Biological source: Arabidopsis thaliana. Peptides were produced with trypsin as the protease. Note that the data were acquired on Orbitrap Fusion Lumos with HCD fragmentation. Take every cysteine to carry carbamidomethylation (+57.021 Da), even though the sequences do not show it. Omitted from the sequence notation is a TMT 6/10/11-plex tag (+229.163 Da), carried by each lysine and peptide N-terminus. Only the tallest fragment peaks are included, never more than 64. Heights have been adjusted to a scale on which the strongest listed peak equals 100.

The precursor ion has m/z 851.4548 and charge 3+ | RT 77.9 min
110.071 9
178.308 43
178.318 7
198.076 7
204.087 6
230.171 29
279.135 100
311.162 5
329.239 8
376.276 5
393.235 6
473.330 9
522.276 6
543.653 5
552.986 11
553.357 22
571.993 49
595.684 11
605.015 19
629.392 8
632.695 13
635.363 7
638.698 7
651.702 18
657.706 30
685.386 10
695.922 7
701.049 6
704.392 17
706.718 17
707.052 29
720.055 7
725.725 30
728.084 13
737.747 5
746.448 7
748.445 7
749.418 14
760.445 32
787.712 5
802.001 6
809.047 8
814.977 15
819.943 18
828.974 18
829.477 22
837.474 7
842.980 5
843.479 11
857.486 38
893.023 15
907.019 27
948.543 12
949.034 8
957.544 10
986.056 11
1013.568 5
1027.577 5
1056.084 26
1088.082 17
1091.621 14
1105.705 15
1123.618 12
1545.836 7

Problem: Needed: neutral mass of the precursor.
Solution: Multiplying (m/z − 1.00728) by 3 gives a neutral mass of 2551.343 Da.

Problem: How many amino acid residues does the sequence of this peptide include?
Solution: 19 residues long.

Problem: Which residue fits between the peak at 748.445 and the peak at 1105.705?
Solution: Difference 357.260, in line with lysine (K) with a TMT 6/10/11-plex tag (residue mass 357.258).

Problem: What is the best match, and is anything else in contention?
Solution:
  YELLKPTSEHGVTGM(+15.99)GVPY (prob. 99%)

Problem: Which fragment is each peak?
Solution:
- 110.071: Imm-H
- 230.171: tag ion
- 279.135: y2
- 393.235: b1
- 522.276: b2
- 553.357: b5^2+
- 635.363: b3
- 695.922: b8^2+
- 748.445: b4
- 760.445: b9^2+
- 828.974: b10^2+
- 829.477: b10^2+ isotope
- 857.486: b11^2+
- 907.019: b12^2+
- 948.543: b13-H2O^2+
- 949.034: b13-NH3^2+
- 957.544: b13^2+
- 986.056: b14^2+
- 1088.082: b16^2+
- 1105.705: b5

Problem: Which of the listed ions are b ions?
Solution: b1, b2, b3, b4, b5, b8, b9, b10, b11, b12, b13, b14 and b16.

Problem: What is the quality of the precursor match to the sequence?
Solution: The m/z should be 851.4539 in theory, so the error is +1.1 ppm.

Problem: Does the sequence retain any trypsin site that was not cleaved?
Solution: Zero.